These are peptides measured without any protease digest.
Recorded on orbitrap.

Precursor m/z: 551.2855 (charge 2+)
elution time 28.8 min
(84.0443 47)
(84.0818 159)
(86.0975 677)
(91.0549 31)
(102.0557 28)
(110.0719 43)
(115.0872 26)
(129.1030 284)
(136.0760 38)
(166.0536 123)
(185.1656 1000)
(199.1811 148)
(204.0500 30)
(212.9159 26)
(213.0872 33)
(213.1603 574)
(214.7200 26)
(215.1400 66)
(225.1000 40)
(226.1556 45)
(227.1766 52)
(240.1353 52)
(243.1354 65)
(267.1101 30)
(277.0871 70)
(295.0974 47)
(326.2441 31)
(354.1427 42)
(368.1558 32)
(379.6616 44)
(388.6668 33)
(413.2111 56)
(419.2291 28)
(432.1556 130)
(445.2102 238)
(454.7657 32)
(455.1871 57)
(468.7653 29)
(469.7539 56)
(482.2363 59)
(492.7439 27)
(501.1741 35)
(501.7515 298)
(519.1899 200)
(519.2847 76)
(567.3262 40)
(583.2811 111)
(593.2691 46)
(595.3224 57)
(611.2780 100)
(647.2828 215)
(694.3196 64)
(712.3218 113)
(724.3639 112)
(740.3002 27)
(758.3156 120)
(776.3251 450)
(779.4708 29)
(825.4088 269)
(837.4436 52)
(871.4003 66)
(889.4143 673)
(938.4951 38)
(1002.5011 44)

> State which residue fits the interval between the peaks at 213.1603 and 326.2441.
A difference of 113.0838 is observed; it matches leucine or isoleucine (L/I), residue mass 113.0841.

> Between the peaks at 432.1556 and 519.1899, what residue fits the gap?
The observed gap, 87.0343, agrees with the residue mass of serine (S), 87.0320.

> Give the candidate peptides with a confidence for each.
VLIEKSHEM(ox) (near certain)

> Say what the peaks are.
y1 166.0536, y2 295.0974, y3 432.1556, y4 519.1899, y5 647.2828, y6 776.3251, y6++ 388.6668, y7 889.4143, y7++ 445.2102, y8 1002.5011, y8++ 501.7515, b2 213.1603, b3 326.2441, b8++ 468.7653, y2-H2O 277.0871, y3-CH4SO 368.1558, y4-CH4SO 455.1871, y4-H2O 501.1741, y5-CH4SO 583.2811, y6-H2O 758.3156, y6-H2O++ 379.6616, y7-CH4SO 825.4088, y7-H2O 871.4003, y7-CH4SO++ 413.2111, y8-CH4SO 938.4951, y8-CH4SO++ 469.7539, y8-H2O++ 492.7439, a2 185.1656, p-CH4SO++ 519.2847, LI-CO internal 199.1811, IE-CO internal 215.1400, SH internal 225.1000, LI internal 227.1766, IE internal 243.1354, HE internal 267.1101, SHE internal 354.1427, EKSH internal 482.2363, E-H2O immonium 84.0443, K-NH3 immonium 84.0818, L/I immonium 86.0975, E immonium 102.0557, H immonium 110.0719

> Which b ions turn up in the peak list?
b2, b3 and b8.

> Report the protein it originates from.
Uveal autoantigen with coiled-coil domains and ankyrin repeats (UACA, Q9BZF9), residues 1049 to 1057.

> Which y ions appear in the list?
y1, y2, y3, y4, y5, y6, y7 and y8.

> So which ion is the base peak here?
That's a2 at m/z 185.1656, in other words the first 2 residues (VL), charge 1+, minus CO.